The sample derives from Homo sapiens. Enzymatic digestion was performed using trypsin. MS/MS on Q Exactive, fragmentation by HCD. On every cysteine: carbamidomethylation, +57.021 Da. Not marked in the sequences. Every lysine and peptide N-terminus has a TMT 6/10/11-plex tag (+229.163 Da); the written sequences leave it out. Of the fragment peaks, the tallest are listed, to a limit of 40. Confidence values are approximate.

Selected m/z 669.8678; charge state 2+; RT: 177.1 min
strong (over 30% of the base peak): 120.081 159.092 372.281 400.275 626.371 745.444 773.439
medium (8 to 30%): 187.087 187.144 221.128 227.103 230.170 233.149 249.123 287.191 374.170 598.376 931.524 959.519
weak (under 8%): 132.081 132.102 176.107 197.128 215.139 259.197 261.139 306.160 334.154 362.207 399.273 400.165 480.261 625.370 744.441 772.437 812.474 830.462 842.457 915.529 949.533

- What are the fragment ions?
  132.102: y1; 233.149: y2; 287.191: b1; 400.275: b2; 626.371: b4; 773.439: b5; 959.519: b6; 215.139: y2-H2O; 362.207: y3-H2O; 259.197: a1; 372.281: a2; 598.376: a4; 745.444: a5; 931.524: a6; 221.128: int(FT-CO); 227.103: int(PE); 249.123: int(FT); 306.160: int(FW-CO); 334.154: int(FW); 374.170: int(PEF); 120.081: imm(F); 159.092: imm(W); 230.170: whole tag

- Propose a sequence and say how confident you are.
  GIPEFWFTI 0.99